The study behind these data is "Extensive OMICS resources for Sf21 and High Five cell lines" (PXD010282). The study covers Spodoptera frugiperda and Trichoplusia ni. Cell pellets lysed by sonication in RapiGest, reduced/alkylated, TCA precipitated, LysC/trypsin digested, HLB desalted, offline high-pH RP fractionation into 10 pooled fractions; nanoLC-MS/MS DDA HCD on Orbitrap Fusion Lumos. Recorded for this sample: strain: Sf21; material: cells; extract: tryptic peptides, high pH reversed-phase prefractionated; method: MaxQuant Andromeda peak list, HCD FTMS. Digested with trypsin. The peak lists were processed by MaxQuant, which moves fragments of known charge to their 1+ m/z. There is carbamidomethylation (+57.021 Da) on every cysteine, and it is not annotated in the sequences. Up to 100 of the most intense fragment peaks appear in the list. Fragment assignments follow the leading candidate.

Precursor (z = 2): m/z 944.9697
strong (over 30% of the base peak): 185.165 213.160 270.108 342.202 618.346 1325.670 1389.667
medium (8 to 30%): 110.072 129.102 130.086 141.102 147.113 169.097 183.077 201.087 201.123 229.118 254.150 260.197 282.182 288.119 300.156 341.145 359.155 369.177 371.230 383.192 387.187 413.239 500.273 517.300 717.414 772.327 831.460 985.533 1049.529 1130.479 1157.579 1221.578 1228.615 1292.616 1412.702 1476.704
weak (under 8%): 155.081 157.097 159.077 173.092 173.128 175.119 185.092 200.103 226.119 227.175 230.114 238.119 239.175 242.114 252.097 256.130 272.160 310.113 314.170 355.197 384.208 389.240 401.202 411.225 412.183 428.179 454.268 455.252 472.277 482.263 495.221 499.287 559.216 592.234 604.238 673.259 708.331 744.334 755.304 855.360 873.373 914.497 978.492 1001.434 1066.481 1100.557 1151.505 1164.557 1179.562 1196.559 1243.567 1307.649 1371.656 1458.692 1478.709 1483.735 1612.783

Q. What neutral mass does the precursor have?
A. 1887.925 Da, i.e. (m/z − 1.00728) × 2.

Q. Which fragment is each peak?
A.
147.113 → y1 +K
260.197 → y2 +I
389.240 → y3 +E
517.300 → y4 +Q
618.346 → y5 +T
717.414 → y6 +V
831.460 → y7 +N
978.492 → y8 +M(ox)
1049.529 → y9 +A
1164.557 → y10 +D
1221.578 → y11 +G
1292.616 → y12 +A
1389.667 → y13 +P
1476.704 → y14 +S
213.160 → b2 +IV
342.202 → b3 +E
413.239 → b4 +A
500.273 → b5 +S
129.102 → y1-H2O
130.086 → y1-NH3
371.230 → y3-H2O
499.287 → y4-H2O
914.497 → y8-CH4SO
985.533 → y9-CH4SO
1100.557 → y10-CH4SO
1157.579 → y11-CH4SO
1228.615 → y12-CH4SO
1325.670 → y13-CH4SO
1371.656 → y13-H2O
1412.702 → y14-CH4SO
1458.692 → y14-H2O
1483.735 → y15-CH4SO
1612.783 → y16-CH4SO
482.263 → b5-H2O
185.165 → a2
472.277 → a5
141.102 → internal-PA-CO
157.097 → internal-SP-CO
159.077 → internal-AS
169.097 → internal-PA
173.092 → internal-EA-CO
173.128 → internal-VT-CO
183.077 → internal-EA-H2O
185.092 → internal-SP
201.087 → internal-EA
201.123 → internal-VT
226.119 → internal-PAG
229.118 → internal-VE
230.114 → internal-TQ
238.119 → internal-ASP-H2O
256.130 → internal-ASP
270.108 → internal-EAS-H2O
288.119 → internal-EAS
300.156 → internal-VEA
341.145 → internal-PAGD
359.155 → internal-TQE
387.187 → internal-VEAS
412.183 → internal-PAGDA
559.216 → internal-PAGDAM(ox)

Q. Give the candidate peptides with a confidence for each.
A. IVEASPAGDAM(ox)NVTQEIK
Assignment confidence: 0.99
Close rivals: none

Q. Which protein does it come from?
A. SFRICE_003467 (SFRICE_003467, A0A2H1V266, Spodoptera frugiperda), residues 239 to 256 (not unique: other genes encoding it, 1).

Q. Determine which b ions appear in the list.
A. b2, b3, b4 and b5.

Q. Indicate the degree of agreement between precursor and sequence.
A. 0.0 ppm, based on a calculated m/z of 944.9697.